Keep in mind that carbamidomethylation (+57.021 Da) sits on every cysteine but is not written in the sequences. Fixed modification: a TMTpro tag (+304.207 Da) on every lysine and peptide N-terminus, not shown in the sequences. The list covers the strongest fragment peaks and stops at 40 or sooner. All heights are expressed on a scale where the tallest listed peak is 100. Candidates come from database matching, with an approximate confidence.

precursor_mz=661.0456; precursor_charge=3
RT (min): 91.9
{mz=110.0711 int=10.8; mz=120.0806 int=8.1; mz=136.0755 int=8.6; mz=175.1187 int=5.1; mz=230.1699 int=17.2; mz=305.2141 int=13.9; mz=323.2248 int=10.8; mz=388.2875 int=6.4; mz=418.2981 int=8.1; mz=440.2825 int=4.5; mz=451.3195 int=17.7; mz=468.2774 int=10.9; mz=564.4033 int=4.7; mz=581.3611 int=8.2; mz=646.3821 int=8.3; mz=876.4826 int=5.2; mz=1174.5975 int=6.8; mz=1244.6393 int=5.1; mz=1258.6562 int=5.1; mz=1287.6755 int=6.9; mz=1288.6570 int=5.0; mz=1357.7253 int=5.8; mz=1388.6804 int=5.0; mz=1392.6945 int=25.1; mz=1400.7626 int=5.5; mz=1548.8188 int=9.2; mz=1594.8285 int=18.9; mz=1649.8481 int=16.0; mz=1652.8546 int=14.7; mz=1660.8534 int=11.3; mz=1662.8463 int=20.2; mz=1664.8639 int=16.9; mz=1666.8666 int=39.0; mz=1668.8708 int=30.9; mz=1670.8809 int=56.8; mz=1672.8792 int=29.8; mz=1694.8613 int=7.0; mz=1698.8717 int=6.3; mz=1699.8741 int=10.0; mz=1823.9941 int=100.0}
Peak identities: y1 (451.3195); y8 (1174.5975); y9 (1287.6755); y10 (1400.7626); b1 (468.2774); b2 (581.3611); a1 (440.2825); imm. Y (136.0755); intact tag (305.2141)
Plausible peptides: {"YLILNATQAESK, carrying a sodium ion in place of a proton (+21.982 Da) at an undetermined site": "40%"}

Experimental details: The sample material stems from Mus musculus. Conditions of this sample: material: chondrocytes; extract: total protein (unenriched); fraction: 05. The protease used was trypsin. The mass spectrometer was Orbitrap Fusion Lumos.